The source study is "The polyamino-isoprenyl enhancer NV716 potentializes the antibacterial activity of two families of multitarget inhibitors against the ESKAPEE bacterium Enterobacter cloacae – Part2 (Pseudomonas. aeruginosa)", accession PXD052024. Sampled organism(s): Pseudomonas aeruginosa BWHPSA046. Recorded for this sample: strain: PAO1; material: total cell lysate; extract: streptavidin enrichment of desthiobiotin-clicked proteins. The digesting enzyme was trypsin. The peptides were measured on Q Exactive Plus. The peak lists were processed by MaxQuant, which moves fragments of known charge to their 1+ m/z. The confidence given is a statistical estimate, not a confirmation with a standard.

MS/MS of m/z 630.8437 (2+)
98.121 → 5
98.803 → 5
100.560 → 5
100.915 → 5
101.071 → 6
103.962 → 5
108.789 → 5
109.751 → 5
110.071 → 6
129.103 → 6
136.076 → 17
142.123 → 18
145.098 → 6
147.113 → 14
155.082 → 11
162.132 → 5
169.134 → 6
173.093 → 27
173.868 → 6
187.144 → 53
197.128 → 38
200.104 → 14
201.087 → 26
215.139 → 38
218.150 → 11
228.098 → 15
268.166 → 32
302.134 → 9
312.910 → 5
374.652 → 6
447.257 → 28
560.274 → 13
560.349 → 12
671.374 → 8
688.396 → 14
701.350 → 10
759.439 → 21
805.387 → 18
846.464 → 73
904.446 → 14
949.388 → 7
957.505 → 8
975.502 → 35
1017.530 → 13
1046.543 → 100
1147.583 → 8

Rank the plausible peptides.
1) LTAESAQLTQAK [secure, 99%]

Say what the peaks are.
101.07: imm. Q; 129.10: y1-H2O; 145.10: int TA-CO; 147.11: y1; 155.08: int TA-H2O; 173.09: int TA; 187.14: a2; 197.13: b2-H2O; 200.10: int AQ; 201.09: int AE; 215.14: b2; 218.15: y2; 268.17: b3-H2O; 302.13: int TAE; 447.26: y4; 560.35: y5; 671.37: y6-NH3; 688.40: y6; 701.35: b7; 759.44: y7; 846.46: y8; 957.51: y9-H2O; 975.50: y9; 1046.54: y10; 1147.58: y11

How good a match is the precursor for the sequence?
The m/z calculates to 630.8433, so the error is +0.6 ppm.

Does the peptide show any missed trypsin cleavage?
Missed cleavages: none.

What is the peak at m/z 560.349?
The peak at m/z 560.349 is assigned to y5, which represents the last 5 residues (LTQAK), charge 1+.

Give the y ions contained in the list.
y1, y2, y4, y5, y6, y7, y8, y9, y10 and y11.